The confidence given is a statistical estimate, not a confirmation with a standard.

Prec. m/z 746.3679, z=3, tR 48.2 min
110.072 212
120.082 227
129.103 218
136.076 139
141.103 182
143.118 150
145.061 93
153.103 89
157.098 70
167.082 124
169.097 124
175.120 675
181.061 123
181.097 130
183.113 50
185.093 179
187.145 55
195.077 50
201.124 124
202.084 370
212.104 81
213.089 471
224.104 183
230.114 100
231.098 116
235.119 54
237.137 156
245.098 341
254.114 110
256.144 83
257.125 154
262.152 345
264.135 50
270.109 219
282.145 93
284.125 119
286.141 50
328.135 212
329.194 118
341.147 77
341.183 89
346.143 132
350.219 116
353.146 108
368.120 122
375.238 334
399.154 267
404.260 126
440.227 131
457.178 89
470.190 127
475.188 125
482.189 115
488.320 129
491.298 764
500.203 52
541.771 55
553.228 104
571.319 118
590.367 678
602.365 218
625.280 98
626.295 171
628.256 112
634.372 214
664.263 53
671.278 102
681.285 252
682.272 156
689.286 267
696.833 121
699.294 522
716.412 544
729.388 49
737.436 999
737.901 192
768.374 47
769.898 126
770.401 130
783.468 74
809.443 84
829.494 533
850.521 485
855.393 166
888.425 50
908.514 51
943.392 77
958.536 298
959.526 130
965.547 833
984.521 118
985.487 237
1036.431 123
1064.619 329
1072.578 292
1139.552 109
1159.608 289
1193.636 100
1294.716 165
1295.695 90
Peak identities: {"175.120": "y1", "404.260": "y3", "491.298": "y4", "590.367": "y5", "737.436": "y6", "850.521": "y7", "965.547": "y8", "1064.619": "y9", "1294.716": "y11", "769.898": "y13^2", "169.097": "b2", "284.125": "b3", "341.147": "b4", "470.190": "b5", "699.294": "b7", "943.392": "b9", "737.901": "y13-CH4SO^2", "553.228": "b6-H2O", "681.285": "b7-H2O", "682.272": "b7-NH3", "141.103": "a2", "270.109": "int(PDG)", "328.135": "int(PM[Oxidation]T-H2O)", "346.143": "int(PM[Oxidation]T)", "399.154": "int(PDGE)", "475.188": "int(PM[Oxidation]TE)", "500.203": "int(PDGET)", "628.256": "int(PDGETQ)", "689.286": "int(PM[Oxidation]TEVD)", "120.082": "imm. F", "770.401": "y13^2 iso1"}
Ranked matches:
1. APDGETQPM[Oxidation]TEVDLFVSTKR [99%]
Modified residues: oxidation on M9
Molecular formula: C95H153N25O35S
Explained intensity: 46%
Source protein: Amyloid-beta A4 precursor protein-binding family A member 3 (APBA3, O96018)
Protein positions: 255-274
Organism: Homo sapiens
Stretches of unproven order: A1-P2, T6-Q7, P8-M9, T10-E11, T18-K19

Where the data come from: Sample from Homo sapiens. Proteolysis was carried out with trypsin. Tandem mass spectra were obtained by HCD.